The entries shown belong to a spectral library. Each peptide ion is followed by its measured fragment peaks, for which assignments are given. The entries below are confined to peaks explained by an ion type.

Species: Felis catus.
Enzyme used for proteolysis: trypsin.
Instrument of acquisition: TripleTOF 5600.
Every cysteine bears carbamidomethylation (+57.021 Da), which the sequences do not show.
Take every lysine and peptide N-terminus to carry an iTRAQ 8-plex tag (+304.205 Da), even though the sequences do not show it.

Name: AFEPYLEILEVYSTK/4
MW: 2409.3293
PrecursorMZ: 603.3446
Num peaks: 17
136.076 46 Imm-Y
376.250 100 b1
451.316 36 y1
495.332 7 a2
519.285 8 int(YLEI)
552.369 17 y2
616.337 10 int(PYLEI)
624.358 8 a3
639.405 15 y3
652.357 75 b3
729.419 7 int(PYLEIL)
749.413 10 b4
884.487 8 y5-NH3
912.492 24 b5
1025.545 12 b6
1030.556 7 y6
1154.618 8 b7
Confidence: 90%

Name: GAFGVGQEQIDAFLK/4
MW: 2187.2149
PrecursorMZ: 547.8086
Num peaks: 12
305.211 20 tag ion
362.233 56 b1
405.272 37 a2
433.272 49 b2
451.313 89 y1
552.334 20 a3
564.395 31 y2
580.333 12 b3
637.359 100 b4
694.437 9 y3-NH3
736.438 25 b5
793.445 13 b6
Confidence: 99%